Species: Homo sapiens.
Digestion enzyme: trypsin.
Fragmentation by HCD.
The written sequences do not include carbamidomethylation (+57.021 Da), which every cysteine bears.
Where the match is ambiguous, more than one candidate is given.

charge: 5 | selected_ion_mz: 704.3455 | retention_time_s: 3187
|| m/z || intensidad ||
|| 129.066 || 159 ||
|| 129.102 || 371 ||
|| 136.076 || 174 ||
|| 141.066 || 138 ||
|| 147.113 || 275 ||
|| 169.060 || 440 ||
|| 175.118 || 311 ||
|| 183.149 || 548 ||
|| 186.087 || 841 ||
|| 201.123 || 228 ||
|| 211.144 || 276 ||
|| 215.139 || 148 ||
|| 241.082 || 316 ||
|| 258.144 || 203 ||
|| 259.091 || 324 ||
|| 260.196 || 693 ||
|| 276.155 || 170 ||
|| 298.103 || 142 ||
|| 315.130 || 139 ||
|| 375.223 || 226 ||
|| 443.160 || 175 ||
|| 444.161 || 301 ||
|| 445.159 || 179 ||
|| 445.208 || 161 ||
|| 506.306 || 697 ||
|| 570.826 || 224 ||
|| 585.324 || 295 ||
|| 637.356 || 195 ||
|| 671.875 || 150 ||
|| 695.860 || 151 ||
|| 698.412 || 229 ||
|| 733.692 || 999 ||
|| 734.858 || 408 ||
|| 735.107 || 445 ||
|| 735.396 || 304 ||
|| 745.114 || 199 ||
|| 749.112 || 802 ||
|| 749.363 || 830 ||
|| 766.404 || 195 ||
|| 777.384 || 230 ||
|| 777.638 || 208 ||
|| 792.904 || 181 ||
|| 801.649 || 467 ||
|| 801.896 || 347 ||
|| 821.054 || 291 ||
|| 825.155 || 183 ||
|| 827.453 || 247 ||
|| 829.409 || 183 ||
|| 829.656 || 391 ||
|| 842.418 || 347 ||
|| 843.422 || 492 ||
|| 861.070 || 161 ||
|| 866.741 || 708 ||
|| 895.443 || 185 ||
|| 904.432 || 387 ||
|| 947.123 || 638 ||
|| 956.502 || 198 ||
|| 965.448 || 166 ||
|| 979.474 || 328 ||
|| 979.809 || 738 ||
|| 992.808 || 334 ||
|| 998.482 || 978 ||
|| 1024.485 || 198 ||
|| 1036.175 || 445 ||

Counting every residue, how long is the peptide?
32 residues long.

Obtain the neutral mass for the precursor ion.
M = (m/z − 1.00728) × 5 = 3516.691 Da.

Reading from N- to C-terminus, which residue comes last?
Residue: arginine (R).

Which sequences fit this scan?
GQEPLGPGALHFDLRDDDDAEEEGPKRELGVR
Est. probability: 0.99

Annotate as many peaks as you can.
169.060 (b2-NH3); 175.118 (y1); 186.087 (b2); 298.103 (b3-NH3); 315.130 (b3); 445.159 (int(DAEE)); 506.306 (y9²⁺); 570.826 (y10²⁺); 733.692 (y19³⁺); 735.396 (y13²⁺); 792.904 (y14²⁺); 821.054 (y21³⁺); 843.422 (b16-H2O²⁺); 866.741 (y22³⁺); 904.432 (y23³⁺); 947.123 (y25³⁺); 965.448 (y17²⁺); 979.474 (y26³⁺); 979.809 (y26³⁺ M+1); 998.482 (y27³⁺); 1036.175 (y28³⁺)